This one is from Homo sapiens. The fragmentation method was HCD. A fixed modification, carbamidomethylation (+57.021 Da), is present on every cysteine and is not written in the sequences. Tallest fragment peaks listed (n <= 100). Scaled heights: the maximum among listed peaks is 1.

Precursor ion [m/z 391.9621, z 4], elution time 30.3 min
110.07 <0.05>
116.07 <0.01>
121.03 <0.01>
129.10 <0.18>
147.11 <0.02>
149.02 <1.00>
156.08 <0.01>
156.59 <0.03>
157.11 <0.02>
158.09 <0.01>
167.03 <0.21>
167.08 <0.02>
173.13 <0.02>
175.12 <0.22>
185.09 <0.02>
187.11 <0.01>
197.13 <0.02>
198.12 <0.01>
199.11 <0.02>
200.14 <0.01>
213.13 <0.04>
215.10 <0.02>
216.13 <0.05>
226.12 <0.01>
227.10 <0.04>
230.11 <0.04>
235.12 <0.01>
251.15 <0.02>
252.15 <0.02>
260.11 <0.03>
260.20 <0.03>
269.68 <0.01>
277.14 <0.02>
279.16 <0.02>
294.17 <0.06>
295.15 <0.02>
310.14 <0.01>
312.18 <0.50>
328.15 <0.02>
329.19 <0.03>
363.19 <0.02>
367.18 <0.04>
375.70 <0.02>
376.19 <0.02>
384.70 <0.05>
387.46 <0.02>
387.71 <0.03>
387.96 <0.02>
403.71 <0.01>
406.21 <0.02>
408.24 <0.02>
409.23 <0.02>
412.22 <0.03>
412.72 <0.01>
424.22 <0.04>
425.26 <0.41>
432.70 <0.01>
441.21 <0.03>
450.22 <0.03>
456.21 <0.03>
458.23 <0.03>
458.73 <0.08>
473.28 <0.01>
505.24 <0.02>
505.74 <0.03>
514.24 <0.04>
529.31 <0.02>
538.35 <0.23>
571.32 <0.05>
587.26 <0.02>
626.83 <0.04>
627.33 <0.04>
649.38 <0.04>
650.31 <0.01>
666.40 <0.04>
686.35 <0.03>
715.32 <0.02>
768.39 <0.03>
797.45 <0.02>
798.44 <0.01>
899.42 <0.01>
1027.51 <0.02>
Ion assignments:
312.18: y2
425.26: y3
538.35: y4
175.12: y1
294.17: y2-18
384.70: b7^2
110.07: immonium H
216.13: SK internal
627.33: b11^2
514.24: b9^2
649.38: y5-17
666.40: y5
230.11: QT internal
626.83: y10^2
213.13: y3^2
441.21: b8-18^2
450.22: b8^2
505.74: b9-17^2
387.71: prec-17^4
768.39: b7
260.11: MQ internal
156.59: y2^2
456.21: PQTQ[Deamidated] internal
251.15: IH internal
185.09: b2
376.19: b7-17^2
505.24: b9-18^2
387.96: prec-17^4 iso1
295.15: y2-17
797.45: y6
167.08: b2-18
375.70: b7-18^2
408.24: y3-17
157.11: y1-18
387.46: prec-18^4
269.68: y4^2
158.09: y1-17
899.42: b8
198.12: PQ-28 internal
226.12: PQ internal
Leading candidate: PSKPQTQ[Deamidated]MQLIHR
P(correct): 55%
Alternatives: PSKPQ[Deamidated]TQMQLIHR (confidence 45%)
Same sequence; the site is what is uncertain.